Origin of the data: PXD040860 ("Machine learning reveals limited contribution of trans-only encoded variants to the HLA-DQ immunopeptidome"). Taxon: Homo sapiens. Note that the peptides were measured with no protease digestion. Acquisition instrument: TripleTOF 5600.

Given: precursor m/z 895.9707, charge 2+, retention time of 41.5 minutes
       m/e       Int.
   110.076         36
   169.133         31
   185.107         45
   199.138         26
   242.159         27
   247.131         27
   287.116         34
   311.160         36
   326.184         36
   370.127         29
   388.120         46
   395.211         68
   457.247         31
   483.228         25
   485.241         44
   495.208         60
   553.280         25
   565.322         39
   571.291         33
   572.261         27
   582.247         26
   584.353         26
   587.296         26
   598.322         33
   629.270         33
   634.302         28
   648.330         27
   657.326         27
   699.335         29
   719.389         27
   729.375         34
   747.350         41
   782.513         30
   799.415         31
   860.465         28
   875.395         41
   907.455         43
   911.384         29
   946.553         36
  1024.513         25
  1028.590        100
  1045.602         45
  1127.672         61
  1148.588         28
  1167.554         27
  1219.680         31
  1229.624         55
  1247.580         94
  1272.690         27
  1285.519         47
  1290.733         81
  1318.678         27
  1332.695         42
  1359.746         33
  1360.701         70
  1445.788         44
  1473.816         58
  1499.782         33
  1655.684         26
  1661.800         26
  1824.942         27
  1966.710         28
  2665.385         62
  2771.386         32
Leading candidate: DGNTLYVGAREAILALD
Estimated probability: 0.90
PTMs: none | Molecular formula: C78H127N21O27 | Monoisotopic mass: 1789.9210 Da | Bond coverage: 7 of 16 | Protein: Semaphorin-4A (SEMA4A, Q9H3S1) | Protein's organism: Homo sapiens
Explained peaks: 247.131: y2 | 370.127: b4-H2O | 483.228: b5-H2O | 1028.590: y10 | 1127.672: y11 | 1229.624: b12-H2O | 1247.580: b12 | 1272.690: y12-H2O | 1290.733: y12 | 1332.695: a13 | 1360.701: b13 | 1445.788: a14 | 1473.816: b14